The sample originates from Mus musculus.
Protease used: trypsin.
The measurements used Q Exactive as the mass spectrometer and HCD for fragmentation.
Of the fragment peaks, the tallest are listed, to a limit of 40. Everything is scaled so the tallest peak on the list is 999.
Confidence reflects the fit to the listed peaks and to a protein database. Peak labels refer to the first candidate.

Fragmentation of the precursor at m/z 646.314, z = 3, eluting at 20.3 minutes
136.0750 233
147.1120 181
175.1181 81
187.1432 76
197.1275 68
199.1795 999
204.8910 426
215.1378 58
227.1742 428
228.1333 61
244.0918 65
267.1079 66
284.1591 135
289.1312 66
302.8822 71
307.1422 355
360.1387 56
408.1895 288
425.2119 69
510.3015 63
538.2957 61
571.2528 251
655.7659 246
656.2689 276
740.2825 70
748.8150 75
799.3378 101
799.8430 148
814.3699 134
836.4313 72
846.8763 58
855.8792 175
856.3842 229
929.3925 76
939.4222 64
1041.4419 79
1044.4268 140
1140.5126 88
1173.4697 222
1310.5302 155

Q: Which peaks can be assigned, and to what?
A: a2 199.1795 | b2 227.1742 | y2 307.1422 | y3 408.1895 | y11++ isotope 656.2689 | y4 571.2528 | y11++ 655.7659 | immonium Y 136.0750 | y15++ isotope 856.3842 | y10 1173.4697 | y1 147.1120 | y15++ 855.8792 | y11 1310.5302 | y14++ isotope 799.8430 | y9 1044.4268 | y7 814.3699 | y14++ 799.3378 | internal LT-CO 187.1432 | y8 929.3925 | y13++ 748.8150 | internal TSVH 425.2119 | internal LT-H2O 197.1275 | y2-H2O 289.1312 | internal HE 267.1079 | internal LT 215.1378 | y15-H2O++ 846.8763

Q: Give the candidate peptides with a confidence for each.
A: LLLTSVHEDDSGVYTC(cam)K
Assignment confidence: confident